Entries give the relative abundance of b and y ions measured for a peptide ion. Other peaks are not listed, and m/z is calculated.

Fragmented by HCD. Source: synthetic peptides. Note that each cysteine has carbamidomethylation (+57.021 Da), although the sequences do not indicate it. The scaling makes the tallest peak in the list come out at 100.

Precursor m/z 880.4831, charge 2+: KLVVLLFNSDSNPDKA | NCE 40
218.150 / 66 (y2)
242.186 / 32 (b2)
333.177 / 21 (y3)
341.255 / 63 (b3)
430.230 / 100 (y4)
440.323 / 32 (b4)
544.273 / 13 (y5)
553.407 / 29 (b5)
631.305 / 18 (y6)
666.491 / 13 (b6)
746.332 / 8 (y7)
813.560 / 5 (b7)
833.364 / 11 (y8)
947.406 / 8 (y9)
1094.475 / 13 (y10)
1207.559 / 5 (y11)
1320.643 / 3 (y12)

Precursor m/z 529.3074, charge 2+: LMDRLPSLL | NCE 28
132.102 / 64 (y1)
245.132 / 11 (b2)
245.186 / 29 (y2)
363.702 / 5 (b6^2+)
407.218 / 27 (b7^2+)
429.271 / 15 (y4)
463.760 / 17 (b8^2+)
472.765 / 5 (y8^2+)
516.260 / 13 (b4)
629.344 / 40 (b5)
698.456 / 5 (y6)
926.513 / 100 (b8)
944.523 / 36 (y8)

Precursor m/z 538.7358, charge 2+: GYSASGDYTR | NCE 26
175.119 / 3 (y1)
221.092 / 43 (b2)
276.167 / 2 (y2)
308.124 / 24 (b3)
349.659 / 5 (y6^2+)
379.161 / 3 (b4)
428.693 / 7 (y8^2+)
439.230 / 9 (y3)
466.193 / 4 (b5)
510.225 / 2 (y9^2+)
554.257 / 7 (y4)
611.278 / 44 (y5)
698.310 / 100 (y6)
769.348 / 42 (y7)
856.380 / 100 (y8)

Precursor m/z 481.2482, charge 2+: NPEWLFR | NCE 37
175.119 / 53 (y1)
212.103 / 11 (b2)
322.187 / 71 (y2)
341.146 / 5 (b3)
424.227 / 5 (y6^2+)
435.271 / 60 (y3)
621.351 / 100 (y4)
750.393 / 49 (y5)
847.446 / 7 (y6)

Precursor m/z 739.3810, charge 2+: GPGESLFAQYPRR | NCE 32
155.081 / 30 (b2)
175.119 / 100 (y1)
212.103 / 30 (b3)
341.146 / 36 (b4)
428.178 / 10 (b5)
428.273 / 20 (y3)
469.254 / 13 (y7^2+)
525.796 / 6 (y8^2+)
541.262 / 13 (b6)
569.312 / 95 (y9^2+)
591.336 / 16 (y4)
633.833 / 13 (y10^2+)
662.344 / 28 (y11^2+)
688.330 / 6 (b7)
710.870 / 19 (y12^2+)
719.395 / 13 (y5)
759.367 / 9 (b8)
790.432 / 23 (y6)
887.426 / 9 (b9)
937.500 / 34 (y7)
1137.616 / 18 (y9)
1303.643 / 30 (b12)
1323.680 / 12 (y11)